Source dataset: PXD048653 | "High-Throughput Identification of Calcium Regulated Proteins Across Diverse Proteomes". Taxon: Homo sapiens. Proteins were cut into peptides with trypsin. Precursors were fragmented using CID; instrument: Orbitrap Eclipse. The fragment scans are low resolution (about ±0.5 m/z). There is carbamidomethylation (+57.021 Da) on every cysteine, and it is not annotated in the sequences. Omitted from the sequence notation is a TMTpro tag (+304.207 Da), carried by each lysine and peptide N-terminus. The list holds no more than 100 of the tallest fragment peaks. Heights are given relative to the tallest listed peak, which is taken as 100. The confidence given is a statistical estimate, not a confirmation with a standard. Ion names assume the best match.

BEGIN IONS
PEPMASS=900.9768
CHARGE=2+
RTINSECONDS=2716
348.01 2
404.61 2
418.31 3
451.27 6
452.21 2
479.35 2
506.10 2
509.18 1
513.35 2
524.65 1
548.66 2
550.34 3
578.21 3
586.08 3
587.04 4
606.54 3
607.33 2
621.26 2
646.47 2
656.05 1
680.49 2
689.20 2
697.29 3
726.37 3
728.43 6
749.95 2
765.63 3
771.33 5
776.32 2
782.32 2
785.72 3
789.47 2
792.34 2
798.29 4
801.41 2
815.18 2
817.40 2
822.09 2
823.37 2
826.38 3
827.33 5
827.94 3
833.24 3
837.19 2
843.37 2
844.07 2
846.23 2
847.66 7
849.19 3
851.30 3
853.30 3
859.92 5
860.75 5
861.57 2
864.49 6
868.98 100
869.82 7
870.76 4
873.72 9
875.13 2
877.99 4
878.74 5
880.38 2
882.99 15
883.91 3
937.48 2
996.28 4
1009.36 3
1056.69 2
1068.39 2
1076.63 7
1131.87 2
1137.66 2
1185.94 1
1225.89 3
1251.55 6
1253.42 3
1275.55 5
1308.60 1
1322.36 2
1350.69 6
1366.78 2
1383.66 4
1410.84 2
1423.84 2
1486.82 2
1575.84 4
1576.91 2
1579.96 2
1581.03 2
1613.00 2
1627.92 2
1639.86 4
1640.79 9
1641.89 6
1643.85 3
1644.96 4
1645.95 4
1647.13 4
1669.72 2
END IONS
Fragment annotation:
* 451.27 = y1+ +K
* 864.49 = y5+
* 1076.63 = y7+ +PD
* 1383.66 = y9+ +CM[Oxidation]
* 418.31 = b1+ +L
* 578.21 = b2+ +C
* 937.48 = b5+ +M[Oxidation]PD
* 1251.55 = b8+ +ANE
* 1350.69 = b9+ +V
* 697.29 = a3+
Call: LCM[Oxidation]PDANEVK (0.90)
Modifications: oxidation on M3; Calculated monoisotopic mass: 1799.9407 Da; Precursor error: -0.9 ppm; Bonds covered: 6 of 9; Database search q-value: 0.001; Protein match: Inositol polyphosphate 5-phosphatase OCRL (OCRL, Q01968); Organism: Homo sapiens; Observed mass: 1799.939 Da; Order not fixed by the main ion series: P4-D5, A6-E8